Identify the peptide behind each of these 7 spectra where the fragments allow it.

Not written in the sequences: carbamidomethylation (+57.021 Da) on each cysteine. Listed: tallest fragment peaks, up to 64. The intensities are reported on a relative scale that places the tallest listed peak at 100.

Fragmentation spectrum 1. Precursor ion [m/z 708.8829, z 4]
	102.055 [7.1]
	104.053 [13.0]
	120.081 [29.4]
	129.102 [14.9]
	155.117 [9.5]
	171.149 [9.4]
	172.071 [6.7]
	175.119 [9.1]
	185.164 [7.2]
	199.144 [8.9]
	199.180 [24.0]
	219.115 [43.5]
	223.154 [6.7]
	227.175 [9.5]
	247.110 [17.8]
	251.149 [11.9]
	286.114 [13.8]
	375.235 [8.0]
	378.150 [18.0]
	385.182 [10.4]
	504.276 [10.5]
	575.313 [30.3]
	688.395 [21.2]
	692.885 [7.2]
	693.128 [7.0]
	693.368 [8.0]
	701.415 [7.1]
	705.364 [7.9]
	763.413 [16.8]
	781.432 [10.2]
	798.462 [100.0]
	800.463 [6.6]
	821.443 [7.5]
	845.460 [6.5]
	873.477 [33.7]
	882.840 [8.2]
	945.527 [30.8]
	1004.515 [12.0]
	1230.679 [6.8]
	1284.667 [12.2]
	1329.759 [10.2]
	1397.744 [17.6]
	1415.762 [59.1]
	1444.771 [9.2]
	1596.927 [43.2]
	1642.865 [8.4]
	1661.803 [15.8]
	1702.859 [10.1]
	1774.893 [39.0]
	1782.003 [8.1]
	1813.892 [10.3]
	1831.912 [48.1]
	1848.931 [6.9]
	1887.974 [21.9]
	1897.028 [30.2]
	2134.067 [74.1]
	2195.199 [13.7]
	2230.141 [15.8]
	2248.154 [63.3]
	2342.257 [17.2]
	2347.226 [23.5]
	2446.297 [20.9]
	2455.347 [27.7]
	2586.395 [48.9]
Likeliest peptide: M[Oxidation]VMLFTNSHTIRDVILFPAMRPVK [85%]
Precursor error: +0.4 ppm; Matched intensity: 37%; Bond coverage: 9 of 23
Identified fragments: y6 at 701.415; y7 +P at 798.462; y8 +F at 945.527; y19 at 2195.199; y20 +F at 2342.257; y20+++ at 781.432; y21 +L at 2455.347; y22 +M at 2586.395; b2 +M[Oxidation]V at 247.110; b3 +M at 378.150; b14 at 1661.803; b15 +I at 1774.893; b16 +L at 1887.974; y1-H2O at 129.102; a2 at 219.115; precursor-CH4SO++++ at 692.885; imm(M) at 104.053; imm(F) at 120.081

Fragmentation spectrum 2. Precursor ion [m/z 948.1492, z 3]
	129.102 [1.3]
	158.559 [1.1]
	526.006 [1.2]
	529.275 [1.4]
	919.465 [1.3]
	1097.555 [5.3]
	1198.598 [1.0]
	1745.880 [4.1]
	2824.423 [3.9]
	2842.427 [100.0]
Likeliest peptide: [Gln->pyro-Glu]-QPGVRAPTEPSAGGEVKTPEQLTPEQR [60%]
Identified fragments: y4 at 529.275; y9 at 1097.555; y10 +T at 1198.598; b9 at 919.465; b18 at 1745.880; precursor at 2842.427

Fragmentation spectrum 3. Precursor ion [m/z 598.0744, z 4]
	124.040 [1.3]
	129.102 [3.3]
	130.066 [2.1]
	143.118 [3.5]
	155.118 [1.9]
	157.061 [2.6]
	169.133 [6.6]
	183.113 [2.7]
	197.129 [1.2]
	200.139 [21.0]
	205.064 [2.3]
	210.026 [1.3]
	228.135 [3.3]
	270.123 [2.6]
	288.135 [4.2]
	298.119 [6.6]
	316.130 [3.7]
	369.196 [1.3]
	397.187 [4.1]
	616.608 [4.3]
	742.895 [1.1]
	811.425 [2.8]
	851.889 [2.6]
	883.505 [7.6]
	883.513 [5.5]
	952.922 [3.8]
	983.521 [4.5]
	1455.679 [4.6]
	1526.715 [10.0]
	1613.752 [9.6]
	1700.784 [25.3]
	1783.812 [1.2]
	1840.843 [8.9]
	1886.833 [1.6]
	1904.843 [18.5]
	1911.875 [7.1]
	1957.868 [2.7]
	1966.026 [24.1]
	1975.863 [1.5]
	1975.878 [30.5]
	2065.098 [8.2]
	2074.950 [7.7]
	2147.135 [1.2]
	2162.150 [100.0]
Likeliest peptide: NIPVGSTVHNVEMKPGKGGQLAR [90%]
Precursor error: -0.5 ppm; Matched intensity: 48%; Bond coverage: 6 of 22
Identified fragments: y9 at 883.513; y14++ at 742.895; y15++ +H at 811.425; y19 at 1966.026; y19++ at 983.521; y20 +V at 2065.098; y21 +P at 2162.150; b2 +NI at 228.135; a2 at 200.139; int PV-CO at 169.133; int PV at 197.129

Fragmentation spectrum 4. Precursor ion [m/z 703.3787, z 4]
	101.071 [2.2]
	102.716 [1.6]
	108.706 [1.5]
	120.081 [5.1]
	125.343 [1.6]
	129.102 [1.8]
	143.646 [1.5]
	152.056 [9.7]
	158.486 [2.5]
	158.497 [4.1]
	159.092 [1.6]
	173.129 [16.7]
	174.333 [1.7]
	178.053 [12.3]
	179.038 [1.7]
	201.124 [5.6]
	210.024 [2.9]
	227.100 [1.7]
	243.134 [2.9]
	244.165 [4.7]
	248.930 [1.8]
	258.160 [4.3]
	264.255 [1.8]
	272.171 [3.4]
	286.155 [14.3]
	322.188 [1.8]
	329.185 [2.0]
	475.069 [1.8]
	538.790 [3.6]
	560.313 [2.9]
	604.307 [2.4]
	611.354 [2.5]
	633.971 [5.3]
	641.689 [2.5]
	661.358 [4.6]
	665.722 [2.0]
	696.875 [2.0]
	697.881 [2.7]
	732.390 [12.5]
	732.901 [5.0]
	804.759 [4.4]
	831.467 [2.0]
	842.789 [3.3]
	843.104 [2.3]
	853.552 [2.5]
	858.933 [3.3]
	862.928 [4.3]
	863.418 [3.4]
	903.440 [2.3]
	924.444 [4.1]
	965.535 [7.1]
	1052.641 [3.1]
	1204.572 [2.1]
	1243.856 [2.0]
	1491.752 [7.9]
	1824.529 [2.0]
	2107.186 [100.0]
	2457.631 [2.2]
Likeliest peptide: VWIFKGEILGGM[Oxidation]AAVEQPEKPAAQPK [90%]
Precursor error: +0.7 ppm; Matched intensity: 23%; Bond coverage: 9 of 25
Identified fragments: y2 +PK at 244.165; y6 at 611.354; y9 +PEK at 965.535; y12++ +VEQ at 661.358; y13++ +A at 696.875; y14++ +A at 732.390; y17++ +GGM[Oxidation] at 862.928; y23+++ at 804.759; b2 +VW at 286.155; y1-H2O at 129.102; y10-NH3++ at 538.790; a2 at 258.160; imm(Q) at 101.071; imm(F) at 120.081; imm(W) at 159.092

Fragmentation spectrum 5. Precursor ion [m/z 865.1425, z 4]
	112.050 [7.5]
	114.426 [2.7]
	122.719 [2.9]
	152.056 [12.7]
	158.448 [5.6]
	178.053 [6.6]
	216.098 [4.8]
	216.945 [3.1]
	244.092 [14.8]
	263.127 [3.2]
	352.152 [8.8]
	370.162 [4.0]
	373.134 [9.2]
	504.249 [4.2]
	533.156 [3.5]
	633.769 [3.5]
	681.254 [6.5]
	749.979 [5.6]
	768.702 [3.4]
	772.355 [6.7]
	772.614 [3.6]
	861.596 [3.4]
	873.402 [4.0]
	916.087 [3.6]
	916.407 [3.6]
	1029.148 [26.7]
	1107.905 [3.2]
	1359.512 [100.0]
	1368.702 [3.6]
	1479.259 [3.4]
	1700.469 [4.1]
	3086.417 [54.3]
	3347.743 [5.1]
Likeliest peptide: NEEPEIEEEIDESEDETVDEERVERRPR [60%]
Identified fragments: y22+++ at 916.087; y25+++ +PEI at 1029.148; b2 +NE at 244.092; b3 +E at 373.134; a2 at 216.098

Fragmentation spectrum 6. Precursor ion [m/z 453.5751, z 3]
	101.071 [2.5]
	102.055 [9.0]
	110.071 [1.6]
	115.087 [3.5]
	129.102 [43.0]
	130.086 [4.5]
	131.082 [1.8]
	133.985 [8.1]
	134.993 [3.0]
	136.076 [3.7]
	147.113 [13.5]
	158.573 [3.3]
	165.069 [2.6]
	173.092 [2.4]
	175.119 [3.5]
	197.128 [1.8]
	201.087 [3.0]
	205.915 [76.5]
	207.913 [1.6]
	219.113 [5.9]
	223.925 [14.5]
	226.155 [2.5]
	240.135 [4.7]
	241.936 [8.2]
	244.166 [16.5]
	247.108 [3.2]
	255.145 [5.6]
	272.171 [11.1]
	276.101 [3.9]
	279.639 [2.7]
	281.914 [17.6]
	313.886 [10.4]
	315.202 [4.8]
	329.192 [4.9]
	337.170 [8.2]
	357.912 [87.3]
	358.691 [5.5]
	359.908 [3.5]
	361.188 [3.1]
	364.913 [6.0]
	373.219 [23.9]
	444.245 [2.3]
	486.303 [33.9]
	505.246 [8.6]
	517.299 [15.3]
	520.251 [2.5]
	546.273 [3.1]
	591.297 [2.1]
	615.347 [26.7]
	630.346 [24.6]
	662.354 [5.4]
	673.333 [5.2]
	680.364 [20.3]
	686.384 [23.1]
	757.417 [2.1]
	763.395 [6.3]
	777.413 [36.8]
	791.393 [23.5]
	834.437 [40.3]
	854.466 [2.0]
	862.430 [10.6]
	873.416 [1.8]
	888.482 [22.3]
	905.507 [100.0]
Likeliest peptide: M[Oxidation]QKTPAAEITPR [99%]
Precursor error: +0.8 ppm; Matched intensity: 20%; Bond coverage: 9 of 11
Identified fragments: y1 +R at 175.119; y2 +P at 272.171; y3 +T at 373.219; y4 +I at 486.303; y5 +E at 615.347; y6 +A at 686.384; y7 +A at 757.417; y8 +P at 854.466; b2 +M[Oxidation]Q at 276.101; b4 +KT at 505.246; b6 +PA at 673.333; b6++ at 337.170; b8 +AE at 873.416; y2-NH3 at 255.145; imm(Q) at 101.071; imm(E) at 102.055

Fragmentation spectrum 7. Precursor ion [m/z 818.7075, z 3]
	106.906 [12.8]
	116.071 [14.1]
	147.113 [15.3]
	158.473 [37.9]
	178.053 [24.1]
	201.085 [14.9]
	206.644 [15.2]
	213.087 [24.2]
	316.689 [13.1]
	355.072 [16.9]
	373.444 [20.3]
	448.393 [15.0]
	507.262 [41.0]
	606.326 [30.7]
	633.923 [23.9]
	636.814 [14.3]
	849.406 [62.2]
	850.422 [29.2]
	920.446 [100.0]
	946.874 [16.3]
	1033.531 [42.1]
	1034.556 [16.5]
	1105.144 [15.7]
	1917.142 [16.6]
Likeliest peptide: STPDFSTAENNQELANEVSCLK [90%]
Precursor error: -0.4 ppm; Matched intensity: 55%; Bond coverage: 6 of 21
Identified fragments: y1 +K at 147.113; y4 +SCL at 507.262; y5 +V at 606.326; y7 +NE at 849.406; y8 +A at 920.446; y9 +L at 1033.531; y11-H2O++ at 636.814; int AE at 201.085; int PD at 213.087

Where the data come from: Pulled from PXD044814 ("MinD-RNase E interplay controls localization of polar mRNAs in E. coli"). The sample under study is from Escherichia coli. The study asks which proteins localize E. coli mRNAs to the cell poles. Polar transcripts tagged with MS2 binding sites, or an untagged binding-site control, were expressed in a minicell-producing strain. Proteins bound to MS2-GFP were pulled down from purified minicells with anti-GFP and identified by LC-MS/MS. Proteins were subjected to digestion with trypsin. The mass spectrometer was Q Exactive Plus. These are deconvoluted peaks, so an ion of higher charge, the precursor included, can appear at its 1+ m/z.